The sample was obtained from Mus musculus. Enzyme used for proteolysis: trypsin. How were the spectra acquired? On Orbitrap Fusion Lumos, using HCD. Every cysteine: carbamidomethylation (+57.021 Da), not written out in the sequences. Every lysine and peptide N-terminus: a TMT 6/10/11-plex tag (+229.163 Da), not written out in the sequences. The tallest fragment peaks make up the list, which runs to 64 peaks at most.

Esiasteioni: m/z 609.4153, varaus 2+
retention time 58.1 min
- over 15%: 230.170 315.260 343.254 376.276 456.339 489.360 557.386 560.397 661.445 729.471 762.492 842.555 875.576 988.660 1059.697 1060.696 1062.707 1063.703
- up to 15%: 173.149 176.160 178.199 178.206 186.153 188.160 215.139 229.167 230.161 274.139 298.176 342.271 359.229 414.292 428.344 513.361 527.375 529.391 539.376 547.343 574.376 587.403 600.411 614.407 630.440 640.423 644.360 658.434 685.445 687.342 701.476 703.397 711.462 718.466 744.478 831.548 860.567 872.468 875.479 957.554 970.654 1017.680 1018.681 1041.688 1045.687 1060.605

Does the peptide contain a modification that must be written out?
No, none.

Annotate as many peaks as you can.
ion	m/z
int. IT	215.139
intact tag	230.170
int. TTA	274.139
a1	315.260
b1	343.254
y1	376.276
a2	428.344
b2	456.339
y2	489.360
a3	529.391
b3-H2O	539.376
b3	557.386
y3	560.397
p-H2O(2+)	600.411
a4	630.440
b4-H2O	640.423
b4	658.434
y4	661.445
a5	701.476
b5-H2O	711.462
b5	729.471
y5-H2O	744.478
y5	762.492
b6	842.555
y6	875.576

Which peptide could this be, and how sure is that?
LITTALK
P(correct): 0.98

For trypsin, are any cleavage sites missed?
Missed cleavages: none.

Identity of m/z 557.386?
The peak at m/z 557.386 is the ion b3, which here means the first 3 residues (LIT), charge 1+.

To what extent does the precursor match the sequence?
The m/z should be 609.4153 in theory, so the error is 0.0 ppm.

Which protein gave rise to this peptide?
Dehydrogenase/reductase SDR family member 4 (Dhrs4, Q99LB2), residues 100 to 106; the same sequence is also encoded elsewhere (other genes: 1).